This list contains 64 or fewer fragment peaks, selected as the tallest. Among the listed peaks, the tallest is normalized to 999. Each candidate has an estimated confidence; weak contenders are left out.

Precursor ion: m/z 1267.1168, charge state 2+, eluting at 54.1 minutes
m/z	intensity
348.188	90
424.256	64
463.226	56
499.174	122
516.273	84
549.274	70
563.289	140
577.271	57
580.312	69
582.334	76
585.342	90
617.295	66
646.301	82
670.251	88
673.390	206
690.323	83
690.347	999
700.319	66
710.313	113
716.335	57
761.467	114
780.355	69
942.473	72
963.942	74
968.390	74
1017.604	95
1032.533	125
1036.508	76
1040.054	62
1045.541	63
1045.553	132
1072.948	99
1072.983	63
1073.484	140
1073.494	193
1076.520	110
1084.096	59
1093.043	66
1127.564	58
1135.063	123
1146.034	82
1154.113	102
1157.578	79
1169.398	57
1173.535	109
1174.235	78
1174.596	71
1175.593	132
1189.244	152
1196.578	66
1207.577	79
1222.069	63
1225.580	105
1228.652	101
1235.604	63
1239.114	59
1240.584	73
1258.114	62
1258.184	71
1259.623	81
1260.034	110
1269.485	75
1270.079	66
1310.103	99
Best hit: YAIDVQPGDDVSVEGSEVANDLIK (prob. 90%)
Modified residues: none; Molecular formula: C109H173N27O42; Calculated mass: 2532.2231 Da; Precursor error: -1.6 ppm; Share of listed intensity explained: 27%; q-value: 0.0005; From protein: Aminopeptidase (NEF87_000897, A0ABY6HM77); Protein positions: 15-38; Observed mass: 2532.219 Da
Peak assignments: 348.188 is b3, 673.390 is y6, 690.347 is b6, 1045.553 is y10, 1157.578 is y11-NH3, 1173.535 is b11, 1174.596 is y11, 1258.114 is p-H2O++

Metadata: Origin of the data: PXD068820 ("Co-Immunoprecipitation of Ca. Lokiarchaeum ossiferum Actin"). Species of origin: Candidatus Lokiarchaeum ossiferum. Sample conditions: material: formaldehyde-crosslinked cell lysate; treatment: IgG beads (control); extract: immunoprecipitation, on-bead digest. Proteolytic enzyme: trypsin. Mass spectrometer used: timsTOF HT.